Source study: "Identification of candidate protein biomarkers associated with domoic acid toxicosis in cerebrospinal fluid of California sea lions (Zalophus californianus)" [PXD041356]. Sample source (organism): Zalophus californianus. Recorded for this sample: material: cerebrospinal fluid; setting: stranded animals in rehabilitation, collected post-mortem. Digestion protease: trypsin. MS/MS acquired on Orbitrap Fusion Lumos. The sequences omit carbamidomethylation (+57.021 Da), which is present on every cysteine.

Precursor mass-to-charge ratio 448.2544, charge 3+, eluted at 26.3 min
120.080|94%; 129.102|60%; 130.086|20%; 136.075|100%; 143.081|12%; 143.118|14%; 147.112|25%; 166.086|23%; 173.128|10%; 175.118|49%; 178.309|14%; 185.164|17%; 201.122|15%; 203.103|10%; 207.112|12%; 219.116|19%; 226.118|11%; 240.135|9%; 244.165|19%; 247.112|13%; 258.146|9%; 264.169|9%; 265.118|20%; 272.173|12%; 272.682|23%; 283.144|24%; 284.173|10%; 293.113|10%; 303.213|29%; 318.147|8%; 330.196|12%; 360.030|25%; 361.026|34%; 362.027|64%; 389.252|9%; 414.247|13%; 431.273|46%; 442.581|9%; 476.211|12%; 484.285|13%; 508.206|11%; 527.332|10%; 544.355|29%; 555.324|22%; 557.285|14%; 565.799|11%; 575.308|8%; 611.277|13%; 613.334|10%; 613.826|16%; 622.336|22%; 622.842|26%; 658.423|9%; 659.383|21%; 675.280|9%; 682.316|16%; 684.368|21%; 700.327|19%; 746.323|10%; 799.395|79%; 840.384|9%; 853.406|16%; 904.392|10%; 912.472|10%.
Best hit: VLRDAEDLQKR
Conf.: 0.99
Calculated mass: 1341.7365 Da
Precursor error: +3.7 ppm
Bonds covered: 9 of 10
From protein: Apolipoprotein E (APOE, Q7M2U7)
Precursor neutral mass: 1341.741 Da
Interpreted peaks:
799.395: b7+
175.118: y1+
431.273: y3+
544.355: y4+
303.213: y2+
622.842: y10++ iso1
272.682: y4++
555.324: b5+
622.336: y10++
659.383: y5+
684.368: b6+
185.164: a2+
613.826: y10-NH3++
557.285: y9-NH3++
414.247: y3-NH3+
484.285: b4+
330.196: y5++
565.799: y9++
912.472: b8+
613.334: y10-H2O++
527.332: y4-NH3+
442.581: p-NH3+++
264.169: y4-NH3++